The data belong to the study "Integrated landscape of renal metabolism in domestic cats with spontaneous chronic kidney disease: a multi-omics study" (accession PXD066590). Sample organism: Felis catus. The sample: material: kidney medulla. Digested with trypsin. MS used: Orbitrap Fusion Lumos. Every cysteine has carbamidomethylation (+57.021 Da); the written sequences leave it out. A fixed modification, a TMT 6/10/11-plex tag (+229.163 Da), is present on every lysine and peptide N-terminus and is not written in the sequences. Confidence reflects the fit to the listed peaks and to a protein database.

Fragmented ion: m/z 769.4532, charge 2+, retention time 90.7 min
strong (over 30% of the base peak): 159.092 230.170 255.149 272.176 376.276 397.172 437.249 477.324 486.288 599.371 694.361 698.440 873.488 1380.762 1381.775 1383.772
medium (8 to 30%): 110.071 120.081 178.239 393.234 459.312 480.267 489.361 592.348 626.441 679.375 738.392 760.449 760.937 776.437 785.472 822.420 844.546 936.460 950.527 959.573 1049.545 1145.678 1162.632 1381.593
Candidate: YSVDQNLLK
Probability correct: 0.99
Mods: only the fixed ones; Calculated monoisotopic mass: 1536.8917 Da; Precursor mass error: +0.1 ppm; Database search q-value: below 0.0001; Protein's organism: Felis catus
Peak identities: 230.17 (cleaved tag); 376.28 (y1); 393.23 (b1); 480.27 (b2); 489.36 (y2); 694.36 (b4); 760.45 (prec-H2O^2+); 760.94 (prec-NH3^2+); 822.42 (b5); 844.55 (y5); 936.46 (b6); 959.57 (y6); 1049.55 (b7); 1145.68 (y8); 1162.63 (b8)